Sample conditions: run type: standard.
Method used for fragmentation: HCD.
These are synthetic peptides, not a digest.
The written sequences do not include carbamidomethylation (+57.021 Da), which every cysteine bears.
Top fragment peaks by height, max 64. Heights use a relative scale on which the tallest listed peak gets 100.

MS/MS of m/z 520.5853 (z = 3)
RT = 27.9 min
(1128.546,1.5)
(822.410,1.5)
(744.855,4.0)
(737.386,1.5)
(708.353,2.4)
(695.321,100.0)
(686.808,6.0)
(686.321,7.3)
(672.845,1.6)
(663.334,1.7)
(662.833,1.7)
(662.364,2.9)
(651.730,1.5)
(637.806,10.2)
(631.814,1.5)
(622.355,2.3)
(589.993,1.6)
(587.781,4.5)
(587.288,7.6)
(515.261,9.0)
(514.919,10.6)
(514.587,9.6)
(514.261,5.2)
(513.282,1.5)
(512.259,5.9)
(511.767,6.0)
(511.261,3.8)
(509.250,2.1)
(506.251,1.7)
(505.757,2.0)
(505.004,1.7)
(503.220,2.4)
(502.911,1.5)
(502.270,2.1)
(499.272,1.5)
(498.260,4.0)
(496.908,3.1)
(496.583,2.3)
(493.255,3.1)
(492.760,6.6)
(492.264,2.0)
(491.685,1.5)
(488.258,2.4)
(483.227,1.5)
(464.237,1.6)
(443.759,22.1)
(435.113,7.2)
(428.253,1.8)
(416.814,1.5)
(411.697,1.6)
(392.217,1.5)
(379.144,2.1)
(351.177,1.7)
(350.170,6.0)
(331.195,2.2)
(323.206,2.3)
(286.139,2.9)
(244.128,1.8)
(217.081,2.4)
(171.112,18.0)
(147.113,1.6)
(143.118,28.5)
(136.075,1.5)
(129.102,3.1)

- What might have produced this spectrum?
  AVDTYCLDYKPSK
Est. probability: 0.99
Also possible: none found

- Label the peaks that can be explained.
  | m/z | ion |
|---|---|
| 695.321 | y11^2+ |
| 143.118 | a2 |
| 171.112 | b2 |
| 514.919 | precursor-H2O^3+ isotope |
| 637.806 | y10^2+ |
| 514.587 | precursor-H2O^3+ |
| 587.288 | y9^2+ |
| 686.321 | y11-H2O^2+ |
| 686.808 | y11-NH3^2+ |
| 744.855 | y12^2+ |
| 129.102 | y1-H2O |
| 496.908 | y12^3+ |
| 286.139 | b3 |
| 217.081 | int DT |
| 622.355 | y5 |
| 331.195 | y3 |
| 505.757 | y8^2+ |
| 147.113 | y1 |
| 737.386 | y6 |
| 136.075 | immonium Y |